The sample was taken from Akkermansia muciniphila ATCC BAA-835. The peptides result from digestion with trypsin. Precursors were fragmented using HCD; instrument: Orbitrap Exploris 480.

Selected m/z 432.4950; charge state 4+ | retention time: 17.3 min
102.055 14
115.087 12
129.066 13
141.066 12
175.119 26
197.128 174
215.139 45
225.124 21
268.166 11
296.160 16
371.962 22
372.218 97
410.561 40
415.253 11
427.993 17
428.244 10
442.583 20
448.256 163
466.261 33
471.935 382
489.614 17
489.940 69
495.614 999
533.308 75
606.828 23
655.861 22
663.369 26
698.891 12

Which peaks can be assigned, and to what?
- y1, 175.119
- y6++, 415.253
- y8+++, 372.218
- y9+++, 410.561
- y10+++, 448.256
- y11+++, 471.935
- y12+++, 495.614
- y12++++, 371.962
- y13+++, 533.308
- b11++, 655.861
- y9-NH3++, 606.828
- y10-NH3++, 663.369
- y11-NH3++, 698.891
- b2-H2O, 225.124
- b3-H2O, 296.160
- a1, 102.055
- a2, 215.139
- prec-H2O++++, 427.993
- prec-H2O++++ isotope, 428.244

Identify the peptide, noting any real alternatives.
ELAALDRERQKLER, high